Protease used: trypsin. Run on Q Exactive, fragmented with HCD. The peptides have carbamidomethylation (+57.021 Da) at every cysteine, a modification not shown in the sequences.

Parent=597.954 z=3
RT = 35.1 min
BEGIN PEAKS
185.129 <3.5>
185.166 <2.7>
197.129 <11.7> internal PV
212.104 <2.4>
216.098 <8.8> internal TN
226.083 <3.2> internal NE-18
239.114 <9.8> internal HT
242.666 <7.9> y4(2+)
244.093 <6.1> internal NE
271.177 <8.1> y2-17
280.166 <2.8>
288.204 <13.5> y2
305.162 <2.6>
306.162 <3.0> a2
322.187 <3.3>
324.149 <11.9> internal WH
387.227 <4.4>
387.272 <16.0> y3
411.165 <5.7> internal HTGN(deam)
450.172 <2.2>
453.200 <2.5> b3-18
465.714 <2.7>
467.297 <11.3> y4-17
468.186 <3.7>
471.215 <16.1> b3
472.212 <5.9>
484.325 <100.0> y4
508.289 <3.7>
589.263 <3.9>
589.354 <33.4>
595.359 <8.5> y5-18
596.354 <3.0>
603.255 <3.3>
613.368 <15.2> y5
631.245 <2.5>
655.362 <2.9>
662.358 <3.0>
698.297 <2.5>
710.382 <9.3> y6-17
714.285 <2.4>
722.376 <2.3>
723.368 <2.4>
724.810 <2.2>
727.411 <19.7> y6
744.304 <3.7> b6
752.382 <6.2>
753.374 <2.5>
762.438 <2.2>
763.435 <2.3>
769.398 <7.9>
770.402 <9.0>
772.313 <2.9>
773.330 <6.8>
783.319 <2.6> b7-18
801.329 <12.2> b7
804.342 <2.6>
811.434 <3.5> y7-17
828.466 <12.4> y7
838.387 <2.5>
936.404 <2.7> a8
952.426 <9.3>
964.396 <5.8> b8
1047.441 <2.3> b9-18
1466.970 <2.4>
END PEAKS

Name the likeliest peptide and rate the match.
FWHTGN(deam)GYTNEPVLR, 0.95

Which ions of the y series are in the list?
y2, y3, y4, y5, y6 and y7.